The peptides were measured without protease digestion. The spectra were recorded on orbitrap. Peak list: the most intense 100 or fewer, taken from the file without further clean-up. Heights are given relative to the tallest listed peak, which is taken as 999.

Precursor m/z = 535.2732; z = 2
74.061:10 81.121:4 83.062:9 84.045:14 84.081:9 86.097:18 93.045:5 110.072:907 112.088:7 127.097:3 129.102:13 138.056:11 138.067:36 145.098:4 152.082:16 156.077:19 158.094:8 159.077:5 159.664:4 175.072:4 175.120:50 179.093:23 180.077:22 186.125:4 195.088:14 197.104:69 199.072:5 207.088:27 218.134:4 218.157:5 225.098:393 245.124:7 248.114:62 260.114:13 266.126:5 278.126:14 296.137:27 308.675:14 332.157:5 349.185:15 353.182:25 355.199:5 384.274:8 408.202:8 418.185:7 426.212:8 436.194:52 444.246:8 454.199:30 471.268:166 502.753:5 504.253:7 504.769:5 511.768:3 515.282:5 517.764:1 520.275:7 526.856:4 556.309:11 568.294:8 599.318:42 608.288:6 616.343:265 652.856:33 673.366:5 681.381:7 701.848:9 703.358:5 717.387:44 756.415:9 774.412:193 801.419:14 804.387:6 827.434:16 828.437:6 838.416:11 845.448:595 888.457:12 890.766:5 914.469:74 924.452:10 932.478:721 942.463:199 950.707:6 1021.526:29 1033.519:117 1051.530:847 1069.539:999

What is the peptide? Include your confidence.
#1 HSAGTPGLSSR, 0.99

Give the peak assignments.
74.061 T immonium, 86.097 L/I immonium, 110.072 H immonium, 112.088 R-NH3 immonium, 158.094 y1-NH3, 159.077 int SA, 175.072 int SS, 175.120 y1, 197.104 a2, 207.088 b2-H2O, 225.098 b2, 245.124 y2-NH3, 278.126 b3-H2O, 296.137 b3, 308.675 y6²⁺, 332.157 y3-NH3, 349.185 y3, 355.199 int PGLS, 426.212 a5, 436.194 b5-H2O, 454.199 b5, 599.318 y6-NH3, 608.288 b7, 616.343 y6, 703.358 b8-H2O, 717.387 y7, 756.415 y8-H2O, 774.412 y8, 827.434 y9-H2O, 828.437 y9-H2O M+1, 845.448 y9, 914.469 y10-H2O, 932.478 y10, 1069.539 parent

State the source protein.
FRAS1-related extracellular matrix protein 2 (FREM2, Q5SZK8), residues 2 to 12.

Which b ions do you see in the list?
b2, b3, b5 and b7.

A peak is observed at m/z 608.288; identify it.
The peak at m/z 608.288 is b7: the first 7 residues (HSAGTPG), charge 1+.

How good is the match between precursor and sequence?
The error is +0.6 ppm, given a calculated m/z of 535.2729.